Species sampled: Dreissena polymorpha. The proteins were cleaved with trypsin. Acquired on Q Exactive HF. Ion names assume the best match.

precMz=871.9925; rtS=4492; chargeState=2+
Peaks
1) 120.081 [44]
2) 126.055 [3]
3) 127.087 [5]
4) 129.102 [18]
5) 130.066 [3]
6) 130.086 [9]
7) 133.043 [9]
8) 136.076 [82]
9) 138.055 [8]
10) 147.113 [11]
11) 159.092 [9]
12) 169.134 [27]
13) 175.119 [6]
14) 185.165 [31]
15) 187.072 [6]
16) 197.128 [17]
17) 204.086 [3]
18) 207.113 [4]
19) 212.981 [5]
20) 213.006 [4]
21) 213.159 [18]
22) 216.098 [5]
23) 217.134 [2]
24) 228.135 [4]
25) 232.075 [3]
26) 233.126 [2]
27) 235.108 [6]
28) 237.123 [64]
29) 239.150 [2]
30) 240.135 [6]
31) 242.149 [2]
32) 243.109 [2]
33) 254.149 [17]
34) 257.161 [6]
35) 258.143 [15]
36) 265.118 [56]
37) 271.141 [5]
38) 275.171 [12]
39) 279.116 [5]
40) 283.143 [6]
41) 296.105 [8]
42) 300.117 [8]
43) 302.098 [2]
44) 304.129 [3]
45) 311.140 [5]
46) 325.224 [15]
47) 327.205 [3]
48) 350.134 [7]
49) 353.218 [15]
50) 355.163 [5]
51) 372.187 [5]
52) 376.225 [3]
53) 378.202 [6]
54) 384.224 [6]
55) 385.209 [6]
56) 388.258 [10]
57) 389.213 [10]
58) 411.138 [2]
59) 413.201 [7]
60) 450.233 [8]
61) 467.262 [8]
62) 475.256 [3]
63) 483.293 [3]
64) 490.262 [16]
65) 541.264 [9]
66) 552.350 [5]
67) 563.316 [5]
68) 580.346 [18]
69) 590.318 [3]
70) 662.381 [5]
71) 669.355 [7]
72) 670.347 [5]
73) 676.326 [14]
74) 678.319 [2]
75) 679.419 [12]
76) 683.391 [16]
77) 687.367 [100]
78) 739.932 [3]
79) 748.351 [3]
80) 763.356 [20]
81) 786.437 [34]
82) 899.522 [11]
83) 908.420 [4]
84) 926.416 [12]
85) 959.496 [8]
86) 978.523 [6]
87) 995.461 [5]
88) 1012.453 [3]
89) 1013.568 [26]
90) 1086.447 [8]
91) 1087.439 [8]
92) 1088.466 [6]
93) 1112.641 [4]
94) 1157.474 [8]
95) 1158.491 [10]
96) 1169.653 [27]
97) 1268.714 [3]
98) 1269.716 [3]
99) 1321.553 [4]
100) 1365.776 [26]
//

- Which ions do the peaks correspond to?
  y1 = 147.11; y2 = 275.17; y3 = 388.26; y5 = 590.32; y6 = 687.37; y7 = 786.44; y8 = 899.52; y9 = 1013.57; y10 = 1112.64; y11 = 1169.65; y12 = 1268.71; y13 = 1365.78; y13++ = 683.39; y14++ = 739.93; b2 = 265.12; b3 = 378.20; b4 = 475.26; y1-H2O = 129.10; y1-NH3 = 130.09; y2-H2O = 257.16; y2-NH3 = 258.14; y6-H2O = 669.36; y6-NH3 = 670.35; a2 = 237.12; internal PV-CO = 169.13; internal PV = 197.13; internal NI = 228.14; internal IQ = 242.15; internal PVG = 254.15; internal GVN = 271.14; internal PSD = 300.12; internal VNI = 327.21; internal PVGV = 353.22; internal GVNI = 384.22; internal PSDI = 413.20; internal PVGVN = 467.26; internal PSDIQ = 541.26; internal PVGVNI = 580.35; Imm-Y = 136.08; y12 isotope = 1269.72

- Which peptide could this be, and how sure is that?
  TYLPVGVNIVPSDIQK (prob. 99%)
Probable co-eluting peptide: VIYADGEYTMFYAC(+57.02)YSGETNQK, charge 3, m/z 870.71; its peaks: b2 = 213.16; b3 = 376.23; y3 = 389.21; y4 = 490.26; y6 = 676.33; b7 = 748.35; y7 = 763.36; y8 = 926.42; y9 = 1086.45